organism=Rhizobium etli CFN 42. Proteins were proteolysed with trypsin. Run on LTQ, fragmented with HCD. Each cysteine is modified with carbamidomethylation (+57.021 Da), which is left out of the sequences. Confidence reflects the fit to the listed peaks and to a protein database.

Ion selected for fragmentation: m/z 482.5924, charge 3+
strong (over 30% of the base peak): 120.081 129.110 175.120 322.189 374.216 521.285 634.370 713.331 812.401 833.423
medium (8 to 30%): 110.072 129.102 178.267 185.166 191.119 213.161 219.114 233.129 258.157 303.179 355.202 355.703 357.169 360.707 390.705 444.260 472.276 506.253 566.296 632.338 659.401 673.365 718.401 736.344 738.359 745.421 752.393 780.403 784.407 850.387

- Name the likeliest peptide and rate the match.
  HLVTDM(+15.99)VLFAAGR
Confidence: confident

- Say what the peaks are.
  y1 +R (175.120), y3 +AG (303.179), y4 +A (374.216), y5 +F (521.285), y6 +L (634.370), b5 (566.296), b6 +M(+15.99) (713.331), b6^2 (357.169), b7 +V (812.401), a7 (784.407), internal LV-CO (185.166), internal FA-CO (191.119), internal LV (213.161), internal FA (219.114), immonium H (110.072), immonium F (120.081)

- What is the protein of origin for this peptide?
  Soluble pyridine nucleotide transhydrogenase (RHE_CH01846, Q2K948), residues 268 to 280.

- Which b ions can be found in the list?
  b5, b6 and b7.